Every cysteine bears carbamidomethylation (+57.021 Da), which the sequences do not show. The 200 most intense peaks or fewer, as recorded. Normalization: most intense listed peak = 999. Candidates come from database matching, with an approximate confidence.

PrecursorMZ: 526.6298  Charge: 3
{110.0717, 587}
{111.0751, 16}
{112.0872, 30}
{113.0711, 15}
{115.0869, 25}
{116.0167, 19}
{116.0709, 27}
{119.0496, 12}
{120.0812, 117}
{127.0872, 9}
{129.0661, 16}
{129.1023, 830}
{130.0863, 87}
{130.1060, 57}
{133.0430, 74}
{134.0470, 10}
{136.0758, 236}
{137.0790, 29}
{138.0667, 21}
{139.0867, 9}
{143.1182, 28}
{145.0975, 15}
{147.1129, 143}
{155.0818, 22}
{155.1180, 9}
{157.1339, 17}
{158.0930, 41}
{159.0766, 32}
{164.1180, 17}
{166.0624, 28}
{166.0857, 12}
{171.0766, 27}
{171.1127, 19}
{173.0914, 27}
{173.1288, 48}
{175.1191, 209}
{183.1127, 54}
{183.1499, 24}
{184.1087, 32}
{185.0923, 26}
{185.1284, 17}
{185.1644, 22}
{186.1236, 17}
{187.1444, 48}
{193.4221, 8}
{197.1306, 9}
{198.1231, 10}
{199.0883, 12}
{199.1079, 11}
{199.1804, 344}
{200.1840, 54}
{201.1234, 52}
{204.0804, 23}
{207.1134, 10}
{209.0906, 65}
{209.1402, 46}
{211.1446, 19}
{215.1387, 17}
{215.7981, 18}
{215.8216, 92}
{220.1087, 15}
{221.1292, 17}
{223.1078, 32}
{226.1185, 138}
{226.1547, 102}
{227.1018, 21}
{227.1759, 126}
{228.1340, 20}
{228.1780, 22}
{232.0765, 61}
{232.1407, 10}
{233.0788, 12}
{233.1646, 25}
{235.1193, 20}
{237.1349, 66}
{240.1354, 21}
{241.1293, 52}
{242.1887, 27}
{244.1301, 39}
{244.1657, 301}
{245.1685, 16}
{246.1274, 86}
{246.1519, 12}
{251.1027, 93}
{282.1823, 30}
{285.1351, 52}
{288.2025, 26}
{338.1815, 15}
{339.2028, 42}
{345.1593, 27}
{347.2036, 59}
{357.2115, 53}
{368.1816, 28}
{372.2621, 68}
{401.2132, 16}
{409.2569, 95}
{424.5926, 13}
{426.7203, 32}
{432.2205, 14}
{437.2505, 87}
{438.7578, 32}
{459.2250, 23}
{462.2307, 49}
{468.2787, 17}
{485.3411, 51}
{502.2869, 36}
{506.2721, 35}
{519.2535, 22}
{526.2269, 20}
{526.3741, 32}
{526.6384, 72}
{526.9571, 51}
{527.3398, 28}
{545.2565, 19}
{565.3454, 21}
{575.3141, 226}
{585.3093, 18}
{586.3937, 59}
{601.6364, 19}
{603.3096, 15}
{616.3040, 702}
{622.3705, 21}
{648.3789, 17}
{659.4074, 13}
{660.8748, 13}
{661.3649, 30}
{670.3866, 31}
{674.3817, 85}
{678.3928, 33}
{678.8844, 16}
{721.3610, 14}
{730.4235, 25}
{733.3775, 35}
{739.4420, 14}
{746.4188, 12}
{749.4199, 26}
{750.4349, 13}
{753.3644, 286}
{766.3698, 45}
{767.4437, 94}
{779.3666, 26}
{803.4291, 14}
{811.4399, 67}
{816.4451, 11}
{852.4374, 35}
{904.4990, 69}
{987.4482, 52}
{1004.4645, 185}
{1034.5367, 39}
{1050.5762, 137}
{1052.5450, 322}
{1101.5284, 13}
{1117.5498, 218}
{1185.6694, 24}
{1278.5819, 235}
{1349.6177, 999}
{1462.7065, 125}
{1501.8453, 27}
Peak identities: 175.1191 y(1); 347.2036 y(3); 462.2307 y(4); 575.3141 y(5); 674.3817 y(6); 811.4399 y(7); 565.3454 b(5); 767.4437 b(7); 904.4990 b(8); 502.2869 b(9)²⁺; 158.0930 y(1)-NH3; 223.1078 y(4)-NH3²⁺; 241.1293 b(2)-NH3; 338.1815 b(3)-NH3; 648.3789 b(6)-H2O; 739.4420 a(7); 110.0717 imm(H); 112.0872 imm(R-NH3); 111.0751 imm(H)+i
Likeliest peptide: TRPPITTHVLDTAR
Confidence: confident, 99%
Other contenders: none in contention
Formula: C68H116N22O21
Calculated mass: 1576.8685 Da
Share of listed intensity explained: 16%
Protein: Uncharacterized protein (LOC100821742, I1H4V4)
Protein positions: 209-222
Neutral mass: 1576.868 Da
Residues the ladder does not order: T1-I5, T12-A13

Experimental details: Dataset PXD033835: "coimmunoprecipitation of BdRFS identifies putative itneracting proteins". Organism(s): Brachypodium distachyon. Conditions of this sample: material: leaf; health: healthy; extract: co-immunoprecipitation eluate, in-gel trypsin digest. Digestion of the proteins employed trypsin. Data acquired on Q Exactive HF. Note that fragments of known charge are reported as if singly charged.